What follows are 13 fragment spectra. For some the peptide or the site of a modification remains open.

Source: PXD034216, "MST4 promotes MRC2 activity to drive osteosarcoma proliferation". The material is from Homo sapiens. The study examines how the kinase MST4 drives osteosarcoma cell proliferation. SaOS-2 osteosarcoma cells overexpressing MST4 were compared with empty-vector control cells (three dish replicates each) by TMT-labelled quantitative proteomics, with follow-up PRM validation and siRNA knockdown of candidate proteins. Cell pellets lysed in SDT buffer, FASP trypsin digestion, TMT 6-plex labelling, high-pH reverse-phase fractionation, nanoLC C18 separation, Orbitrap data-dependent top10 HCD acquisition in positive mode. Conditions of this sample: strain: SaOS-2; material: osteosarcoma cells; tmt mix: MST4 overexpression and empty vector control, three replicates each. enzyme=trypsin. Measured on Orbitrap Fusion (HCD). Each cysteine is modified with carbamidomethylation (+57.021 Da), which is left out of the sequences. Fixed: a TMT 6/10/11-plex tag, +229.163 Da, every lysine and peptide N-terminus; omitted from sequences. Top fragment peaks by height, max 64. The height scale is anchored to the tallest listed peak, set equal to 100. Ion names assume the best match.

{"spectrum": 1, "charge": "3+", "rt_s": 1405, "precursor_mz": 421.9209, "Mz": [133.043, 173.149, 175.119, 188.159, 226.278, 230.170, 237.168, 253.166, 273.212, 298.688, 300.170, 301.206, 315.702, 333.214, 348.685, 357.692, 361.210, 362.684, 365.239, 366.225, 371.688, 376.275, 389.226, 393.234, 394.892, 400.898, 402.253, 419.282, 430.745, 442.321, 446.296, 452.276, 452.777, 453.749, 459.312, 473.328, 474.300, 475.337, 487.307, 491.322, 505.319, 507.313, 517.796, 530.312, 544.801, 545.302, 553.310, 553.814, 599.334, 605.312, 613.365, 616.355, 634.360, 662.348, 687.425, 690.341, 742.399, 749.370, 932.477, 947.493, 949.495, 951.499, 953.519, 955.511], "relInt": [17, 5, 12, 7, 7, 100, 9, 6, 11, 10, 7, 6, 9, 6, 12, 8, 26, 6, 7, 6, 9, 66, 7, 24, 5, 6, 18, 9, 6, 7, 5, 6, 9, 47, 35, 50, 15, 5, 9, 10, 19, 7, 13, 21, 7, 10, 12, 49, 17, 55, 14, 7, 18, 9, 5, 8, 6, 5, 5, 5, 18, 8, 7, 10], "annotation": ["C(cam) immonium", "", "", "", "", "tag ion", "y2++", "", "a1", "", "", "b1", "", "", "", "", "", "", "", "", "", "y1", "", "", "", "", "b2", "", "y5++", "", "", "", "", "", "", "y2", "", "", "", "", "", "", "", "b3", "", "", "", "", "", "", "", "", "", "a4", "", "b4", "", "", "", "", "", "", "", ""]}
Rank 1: ATQCVPK via the M+2 peak
Probability correct: 0.90
Intensity explained: 34%
Neutral mass: 1262.741 Da (M+2 peak)

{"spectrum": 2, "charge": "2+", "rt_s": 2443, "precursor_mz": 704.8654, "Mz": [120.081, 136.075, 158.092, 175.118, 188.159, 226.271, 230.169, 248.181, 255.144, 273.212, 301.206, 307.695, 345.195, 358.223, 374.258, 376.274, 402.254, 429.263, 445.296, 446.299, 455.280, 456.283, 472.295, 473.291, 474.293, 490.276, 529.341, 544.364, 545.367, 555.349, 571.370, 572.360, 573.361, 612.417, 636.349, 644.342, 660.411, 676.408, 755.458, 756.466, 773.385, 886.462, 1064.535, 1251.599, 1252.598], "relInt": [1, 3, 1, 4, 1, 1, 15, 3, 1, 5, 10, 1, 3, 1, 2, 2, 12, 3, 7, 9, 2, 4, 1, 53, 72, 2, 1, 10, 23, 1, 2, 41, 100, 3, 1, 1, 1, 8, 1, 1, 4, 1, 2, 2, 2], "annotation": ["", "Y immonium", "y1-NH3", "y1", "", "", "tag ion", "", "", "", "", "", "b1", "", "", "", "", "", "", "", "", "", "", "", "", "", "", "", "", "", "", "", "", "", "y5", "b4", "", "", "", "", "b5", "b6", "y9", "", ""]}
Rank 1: DVAEEIANYR
Probability correct: 0.65
Neutral mass: 1407.716 Da

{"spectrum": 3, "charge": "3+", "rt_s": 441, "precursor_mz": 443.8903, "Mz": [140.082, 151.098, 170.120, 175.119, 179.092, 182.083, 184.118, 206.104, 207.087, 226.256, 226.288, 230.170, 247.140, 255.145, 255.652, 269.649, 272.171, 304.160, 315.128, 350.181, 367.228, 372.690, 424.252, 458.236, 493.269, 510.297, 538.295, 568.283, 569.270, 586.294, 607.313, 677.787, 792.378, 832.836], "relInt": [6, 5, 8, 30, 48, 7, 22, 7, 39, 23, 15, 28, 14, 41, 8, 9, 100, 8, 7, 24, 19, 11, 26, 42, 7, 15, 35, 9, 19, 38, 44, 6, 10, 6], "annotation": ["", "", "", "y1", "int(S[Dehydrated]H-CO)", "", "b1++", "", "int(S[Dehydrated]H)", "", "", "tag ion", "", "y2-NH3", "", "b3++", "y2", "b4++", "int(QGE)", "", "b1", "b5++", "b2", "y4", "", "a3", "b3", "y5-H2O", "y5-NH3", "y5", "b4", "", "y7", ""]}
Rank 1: HGNS[Dehydrated]HQGEPR
Probability correct: 0.90
Intensity explained: 81%
Neutral mass: 1328.649 Da

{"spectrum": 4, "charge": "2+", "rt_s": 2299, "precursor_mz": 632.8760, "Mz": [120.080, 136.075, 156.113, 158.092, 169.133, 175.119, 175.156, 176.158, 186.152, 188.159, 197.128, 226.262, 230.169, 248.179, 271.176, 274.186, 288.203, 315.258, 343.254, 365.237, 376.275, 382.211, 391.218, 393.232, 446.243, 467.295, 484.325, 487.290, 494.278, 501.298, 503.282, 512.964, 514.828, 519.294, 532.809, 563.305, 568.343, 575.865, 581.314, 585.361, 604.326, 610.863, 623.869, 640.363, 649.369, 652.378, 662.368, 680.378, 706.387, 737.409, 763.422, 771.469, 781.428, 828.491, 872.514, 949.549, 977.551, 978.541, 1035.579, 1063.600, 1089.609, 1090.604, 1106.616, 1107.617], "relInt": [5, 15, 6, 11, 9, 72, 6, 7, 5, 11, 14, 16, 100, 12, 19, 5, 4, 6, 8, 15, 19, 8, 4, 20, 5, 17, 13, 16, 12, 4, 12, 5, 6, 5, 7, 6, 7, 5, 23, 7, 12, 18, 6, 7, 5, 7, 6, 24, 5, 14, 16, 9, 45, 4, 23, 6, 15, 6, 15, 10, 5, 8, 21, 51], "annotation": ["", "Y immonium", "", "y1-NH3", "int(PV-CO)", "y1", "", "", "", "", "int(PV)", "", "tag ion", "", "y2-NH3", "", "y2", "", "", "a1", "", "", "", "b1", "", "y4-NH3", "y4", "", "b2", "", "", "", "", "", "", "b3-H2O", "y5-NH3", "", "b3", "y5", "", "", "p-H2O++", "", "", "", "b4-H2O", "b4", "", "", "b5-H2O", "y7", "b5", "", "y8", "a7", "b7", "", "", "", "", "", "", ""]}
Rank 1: YTSVTPVLR
Probability correct: 0.99
Intensity explained: 58%
Neutral mass: 1263.737 Da

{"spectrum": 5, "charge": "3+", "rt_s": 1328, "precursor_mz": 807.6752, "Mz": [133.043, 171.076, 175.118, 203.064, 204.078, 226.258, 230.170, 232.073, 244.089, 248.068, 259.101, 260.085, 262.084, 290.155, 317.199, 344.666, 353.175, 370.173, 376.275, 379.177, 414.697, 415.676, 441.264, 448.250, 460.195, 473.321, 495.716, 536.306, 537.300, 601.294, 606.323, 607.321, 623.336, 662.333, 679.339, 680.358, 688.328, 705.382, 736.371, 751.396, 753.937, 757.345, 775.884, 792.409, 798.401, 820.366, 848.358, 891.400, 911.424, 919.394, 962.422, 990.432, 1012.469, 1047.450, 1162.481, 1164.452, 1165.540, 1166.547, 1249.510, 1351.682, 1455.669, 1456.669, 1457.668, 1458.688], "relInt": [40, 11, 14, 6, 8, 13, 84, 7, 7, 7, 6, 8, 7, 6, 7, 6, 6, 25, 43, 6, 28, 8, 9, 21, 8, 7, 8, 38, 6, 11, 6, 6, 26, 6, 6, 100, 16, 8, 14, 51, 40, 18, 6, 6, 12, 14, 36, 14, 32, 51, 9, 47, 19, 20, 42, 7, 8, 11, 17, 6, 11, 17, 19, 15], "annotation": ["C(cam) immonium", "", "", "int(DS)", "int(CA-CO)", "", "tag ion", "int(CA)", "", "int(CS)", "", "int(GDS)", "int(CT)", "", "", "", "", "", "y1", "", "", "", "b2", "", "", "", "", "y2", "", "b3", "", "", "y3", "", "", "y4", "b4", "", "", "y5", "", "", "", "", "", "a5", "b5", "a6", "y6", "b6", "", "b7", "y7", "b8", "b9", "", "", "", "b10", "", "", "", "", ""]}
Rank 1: PNCSCAAGDSCTCAGSCK
Probability correct: 0.99
Intensity explained: 64%
Neutral mass: 2420.004 Da

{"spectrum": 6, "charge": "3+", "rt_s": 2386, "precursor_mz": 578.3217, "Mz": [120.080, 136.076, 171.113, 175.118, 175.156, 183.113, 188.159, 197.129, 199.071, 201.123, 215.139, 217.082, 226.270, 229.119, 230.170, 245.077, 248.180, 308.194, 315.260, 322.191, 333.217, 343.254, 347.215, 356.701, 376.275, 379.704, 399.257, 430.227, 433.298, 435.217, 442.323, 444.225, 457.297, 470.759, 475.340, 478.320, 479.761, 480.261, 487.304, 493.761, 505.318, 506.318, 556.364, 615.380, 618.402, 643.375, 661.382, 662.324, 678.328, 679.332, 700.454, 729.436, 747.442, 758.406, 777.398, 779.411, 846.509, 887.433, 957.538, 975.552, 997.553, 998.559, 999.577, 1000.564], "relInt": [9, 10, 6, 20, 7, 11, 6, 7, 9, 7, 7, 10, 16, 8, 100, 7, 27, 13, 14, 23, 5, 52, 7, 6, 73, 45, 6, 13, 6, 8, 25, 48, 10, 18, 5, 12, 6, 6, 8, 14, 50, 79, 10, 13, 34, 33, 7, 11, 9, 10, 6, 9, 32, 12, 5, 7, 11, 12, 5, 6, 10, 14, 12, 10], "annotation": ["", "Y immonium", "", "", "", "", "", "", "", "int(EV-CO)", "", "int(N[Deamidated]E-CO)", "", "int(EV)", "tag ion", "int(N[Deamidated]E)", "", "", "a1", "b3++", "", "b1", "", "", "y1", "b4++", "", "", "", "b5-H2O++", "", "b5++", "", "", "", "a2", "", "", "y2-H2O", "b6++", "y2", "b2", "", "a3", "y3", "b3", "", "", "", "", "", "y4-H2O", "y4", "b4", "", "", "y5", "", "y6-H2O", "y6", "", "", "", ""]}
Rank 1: LYHN[Deamidated]EVEIEK
Probability correct: 0.99
Intensity explained: 66%
Neutral mass: 1731.943 Da

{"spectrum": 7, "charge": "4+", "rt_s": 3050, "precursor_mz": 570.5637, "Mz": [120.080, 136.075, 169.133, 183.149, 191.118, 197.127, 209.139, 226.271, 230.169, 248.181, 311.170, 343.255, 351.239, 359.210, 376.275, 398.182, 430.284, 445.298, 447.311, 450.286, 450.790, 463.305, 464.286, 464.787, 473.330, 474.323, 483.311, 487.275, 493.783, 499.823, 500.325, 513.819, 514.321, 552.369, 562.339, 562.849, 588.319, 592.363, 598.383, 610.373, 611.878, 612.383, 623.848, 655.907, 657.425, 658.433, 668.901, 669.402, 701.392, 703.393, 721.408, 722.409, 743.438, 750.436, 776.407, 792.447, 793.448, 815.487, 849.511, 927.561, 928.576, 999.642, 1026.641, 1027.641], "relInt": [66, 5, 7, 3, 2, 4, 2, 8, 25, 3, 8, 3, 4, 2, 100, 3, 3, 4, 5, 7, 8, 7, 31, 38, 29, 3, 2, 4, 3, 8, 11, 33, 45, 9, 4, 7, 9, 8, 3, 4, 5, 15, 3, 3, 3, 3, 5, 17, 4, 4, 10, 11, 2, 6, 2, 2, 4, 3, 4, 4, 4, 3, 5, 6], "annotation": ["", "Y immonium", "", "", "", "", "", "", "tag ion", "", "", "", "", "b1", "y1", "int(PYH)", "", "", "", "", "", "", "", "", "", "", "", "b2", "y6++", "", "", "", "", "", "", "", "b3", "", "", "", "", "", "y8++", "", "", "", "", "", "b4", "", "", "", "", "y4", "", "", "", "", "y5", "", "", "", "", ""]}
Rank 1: EQTLISMPYHVCTLK via the M+1 peak
Probability correct: 0.99
Intensity explained: 25%
Neutral mass: 2278.226 Da (M+1 peak)

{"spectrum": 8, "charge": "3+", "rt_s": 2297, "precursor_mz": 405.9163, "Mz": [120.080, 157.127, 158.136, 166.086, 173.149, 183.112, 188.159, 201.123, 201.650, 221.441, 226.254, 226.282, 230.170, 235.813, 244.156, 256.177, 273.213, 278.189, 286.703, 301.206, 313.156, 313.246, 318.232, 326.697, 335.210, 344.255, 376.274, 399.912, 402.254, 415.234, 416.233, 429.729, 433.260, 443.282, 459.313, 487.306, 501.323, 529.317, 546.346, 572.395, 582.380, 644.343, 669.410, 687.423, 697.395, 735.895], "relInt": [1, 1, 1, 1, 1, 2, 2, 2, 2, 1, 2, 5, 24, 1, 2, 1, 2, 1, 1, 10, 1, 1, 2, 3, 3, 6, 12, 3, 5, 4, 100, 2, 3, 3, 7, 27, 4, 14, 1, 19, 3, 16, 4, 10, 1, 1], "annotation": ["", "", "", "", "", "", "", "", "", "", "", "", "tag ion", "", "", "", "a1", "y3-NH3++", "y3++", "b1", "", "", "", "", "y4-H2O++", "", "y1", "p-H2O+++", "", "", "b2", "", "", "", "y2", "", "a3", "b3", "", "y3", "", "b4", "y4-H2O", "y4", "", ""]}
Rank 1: ADIDLT[Dehydrated]K
Probability correct: 0.75
Alternatives: ADLDIT[Dehydrated]K (0.15)
Mass alone cannot separate the I and L versions.
Neutral mass: 1214.727 Da

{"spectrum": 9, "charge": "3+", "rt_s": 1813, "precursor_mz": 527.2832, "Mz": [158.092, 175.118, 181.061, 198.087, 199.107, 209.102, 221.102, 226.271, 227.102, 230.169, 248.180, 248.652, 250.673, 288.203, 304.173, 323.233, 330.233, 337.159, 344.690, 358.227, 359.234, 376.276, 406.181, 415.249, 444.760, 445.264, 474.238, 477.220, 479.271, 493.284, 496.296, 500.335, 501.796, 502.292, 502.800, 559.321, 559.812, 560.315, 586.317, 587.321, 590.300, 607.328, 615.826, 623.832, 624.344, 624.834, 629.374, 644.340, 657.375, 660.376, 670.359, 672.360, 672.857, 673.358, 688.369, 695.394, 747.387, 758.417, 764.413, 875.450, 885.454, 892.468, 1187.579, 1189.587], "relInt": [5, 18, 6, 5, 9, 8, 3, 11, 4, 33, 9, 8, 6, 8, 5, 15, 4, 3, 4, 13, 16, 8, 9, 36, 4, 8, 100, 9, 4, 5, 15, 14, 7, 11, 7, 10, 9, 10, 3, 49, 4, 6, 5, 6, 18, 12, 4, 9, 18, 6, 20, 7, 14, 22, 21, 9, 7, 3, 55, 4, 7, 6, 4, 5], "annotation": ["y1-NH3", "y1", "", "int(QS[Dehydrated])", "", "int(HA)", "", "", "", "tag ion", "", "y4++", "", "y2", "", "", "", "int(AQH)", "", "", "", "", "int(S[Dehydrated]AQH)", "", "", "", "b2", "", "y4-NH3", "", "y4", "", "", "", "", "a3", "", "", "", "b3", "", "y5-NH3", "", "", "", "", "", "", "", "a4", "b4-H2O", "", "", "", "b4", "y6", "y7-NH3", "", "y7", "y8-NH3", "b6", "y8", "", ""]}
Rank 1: EDITQS[Dehydrated]AQHALR
Probability correct: 0.90
Intensity explained: 53%
Neutral mass: 1578.828 Da

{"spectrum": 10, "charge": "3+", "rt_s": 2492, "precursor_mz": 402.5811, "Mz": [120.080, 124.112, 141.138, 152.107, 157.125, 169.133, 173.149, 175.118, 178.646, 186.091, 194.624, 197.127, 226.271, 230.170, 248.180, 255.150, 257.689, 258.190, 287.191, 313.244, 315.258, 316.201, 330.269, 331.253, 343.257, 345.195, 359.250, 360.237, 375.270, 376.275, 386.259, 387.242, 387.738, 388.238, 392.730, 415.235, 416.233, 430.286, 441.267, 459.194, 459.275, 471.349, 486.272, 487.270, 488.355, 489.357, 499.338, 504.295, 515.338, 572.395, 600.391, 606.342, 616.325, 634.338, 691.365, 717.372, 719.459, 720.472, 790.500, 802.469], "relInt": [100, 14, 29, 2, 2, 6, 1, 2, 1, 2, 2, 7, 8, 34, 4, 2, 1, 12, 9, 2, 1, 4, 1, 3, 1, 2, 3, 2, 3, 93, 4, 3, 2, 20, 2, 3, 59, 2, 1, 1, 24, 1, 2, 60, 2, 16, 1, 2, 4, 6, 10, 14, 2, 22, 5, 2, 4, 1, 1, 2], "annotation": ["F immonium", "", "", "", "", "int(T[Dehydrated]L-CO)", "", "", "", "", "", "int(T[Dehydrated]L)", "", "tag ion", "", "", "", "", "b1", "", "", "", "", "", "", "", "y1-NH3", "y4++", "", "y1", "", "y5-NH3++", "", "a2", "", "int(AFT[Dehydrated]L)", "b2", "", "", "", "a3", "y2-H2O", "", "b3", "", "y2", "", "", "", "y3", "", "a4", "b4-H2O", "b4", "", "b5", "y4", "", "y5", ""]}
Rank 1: GEAFT[Dehydrated]LK
Probability correct: 0.90
Intensity explained: 78%
Neutral mass: 1204.721 Da

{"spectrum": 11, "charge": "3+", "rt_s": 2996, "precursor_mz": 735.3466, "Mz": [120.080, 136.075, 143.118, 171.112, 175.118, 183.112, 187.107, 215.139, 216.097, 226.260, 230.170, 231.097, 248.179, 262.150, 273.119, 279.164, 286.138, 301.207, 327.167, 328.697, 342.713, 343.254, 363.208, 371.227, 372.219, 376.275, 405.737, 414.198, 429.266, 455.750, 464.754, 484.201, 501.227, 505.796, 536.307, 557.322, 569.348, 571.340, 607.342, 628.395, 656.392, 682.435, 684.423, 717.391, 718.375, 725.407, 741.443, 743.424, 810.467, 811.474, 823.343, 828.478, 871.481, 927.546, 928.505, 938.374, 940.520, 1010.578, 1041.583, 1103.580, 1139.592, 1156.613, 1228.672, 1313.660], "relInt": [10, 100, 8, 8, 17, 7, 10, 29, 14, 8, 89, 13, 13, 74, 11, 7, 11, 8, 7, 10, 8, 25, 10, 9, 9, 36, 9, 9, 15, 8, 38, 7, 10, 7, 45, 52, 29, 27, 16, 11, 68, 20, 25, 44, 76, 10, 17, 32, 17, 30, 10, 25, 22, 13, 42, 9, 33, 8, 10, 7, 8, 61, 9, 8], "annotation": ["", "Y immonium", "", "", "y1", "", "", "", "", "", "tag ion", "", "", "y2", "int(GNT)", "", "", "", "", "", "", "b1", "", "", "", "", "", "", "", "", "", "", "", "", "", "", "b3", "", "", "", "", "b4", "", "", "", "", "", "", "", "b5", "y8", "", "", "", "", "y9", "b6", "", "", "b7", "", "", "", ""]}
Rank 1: LPEIEEYYDGNTSSN[Deamidated]SR
Probability correct: 0.80
Alternatives: LPEIEEYYDGN[Deamidated]TSSNSR (0.15)
The fragments leave the site open.
Neutral mass: 2203.018 Da

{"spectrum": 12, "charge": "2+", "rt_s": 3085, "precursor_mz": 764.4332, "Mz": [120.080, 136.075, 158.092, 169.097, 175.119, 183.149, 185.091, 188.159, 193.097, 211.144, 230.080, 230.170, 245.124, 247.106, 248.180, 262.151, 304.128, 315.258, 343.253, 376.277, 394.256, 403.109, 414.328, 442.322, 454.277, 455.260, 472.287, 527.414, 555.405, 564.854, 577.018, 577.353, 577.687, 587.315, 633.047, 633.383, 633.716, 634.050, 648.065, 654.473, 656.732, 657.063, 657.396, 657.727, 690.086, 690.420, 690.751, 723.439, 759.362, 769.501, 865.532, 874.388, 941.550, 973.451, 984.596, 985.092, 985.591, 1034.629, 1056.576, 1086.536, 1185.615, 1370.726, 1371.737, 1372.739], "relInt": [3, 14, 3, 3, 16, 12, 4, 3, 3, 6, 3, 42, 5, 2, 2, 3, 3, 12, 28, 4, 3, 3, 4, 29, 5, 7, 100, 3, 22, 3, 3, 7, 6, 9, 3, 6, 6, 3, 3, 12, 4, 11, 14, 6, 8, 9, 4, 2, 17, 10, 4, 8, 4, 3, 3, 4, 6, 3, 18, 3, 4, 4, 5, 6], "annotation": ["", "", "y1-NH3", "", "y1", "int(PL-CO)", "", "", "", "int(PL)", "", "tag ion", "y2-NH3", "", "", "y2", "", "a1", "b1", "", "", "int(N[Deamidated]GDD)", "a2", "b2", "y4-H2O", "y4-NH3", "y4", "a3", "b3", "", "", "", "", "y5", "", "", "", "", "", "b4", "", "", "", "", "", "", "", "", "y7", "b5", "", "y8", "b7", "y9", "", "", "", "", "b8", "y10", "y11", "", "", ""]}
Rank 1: LVIVN[Deamidated]GDDPLSR
Probability correct: 0.99
Intensity explained: 68%
Neutral mass: 1526.852 Da

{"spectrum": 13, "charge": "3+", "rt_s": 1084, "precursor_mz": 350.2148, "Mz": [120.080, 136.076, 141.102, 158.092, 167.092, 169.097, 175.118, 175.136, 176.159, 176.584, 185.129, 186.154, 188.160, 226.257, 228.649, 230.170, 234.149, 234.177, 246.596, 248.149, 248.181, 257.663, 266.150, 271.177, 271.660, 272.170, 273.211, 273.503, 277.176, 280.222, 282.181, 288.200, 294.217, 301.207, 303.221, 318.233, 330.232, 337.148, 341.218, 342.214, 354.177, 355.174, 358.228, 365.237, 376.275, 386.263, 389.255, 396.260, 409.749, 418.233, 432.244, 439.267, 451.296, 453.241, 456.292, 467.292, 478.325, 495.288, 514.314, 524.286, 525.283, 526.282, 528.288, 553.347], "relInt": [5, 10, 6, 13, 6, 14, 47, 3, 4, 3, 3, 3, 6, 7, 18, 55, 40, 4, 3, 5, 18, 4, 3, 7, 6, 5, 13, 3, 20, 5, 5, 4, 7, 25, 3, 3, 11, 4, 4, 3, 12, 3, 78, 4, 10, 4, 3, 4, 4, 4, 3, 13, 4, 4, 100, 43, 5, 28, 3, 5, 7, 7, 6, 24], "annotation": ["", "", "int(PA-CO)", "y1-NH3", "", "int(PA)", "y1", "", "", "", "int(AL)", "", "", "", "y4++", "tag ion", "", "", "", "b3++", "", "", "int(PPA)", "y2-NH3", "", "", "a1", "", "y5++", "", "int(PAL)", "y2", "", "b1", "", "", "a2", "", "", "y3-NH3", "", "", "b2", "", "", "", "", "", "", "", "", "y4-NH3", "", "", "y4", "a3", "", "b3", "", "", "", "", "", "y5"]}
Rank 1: AGHPPALR via the M+1 peak
Probability correct: 0.98
Intensity explained: 68%
Neutral mass: 1047.623 Da (M+1 peak)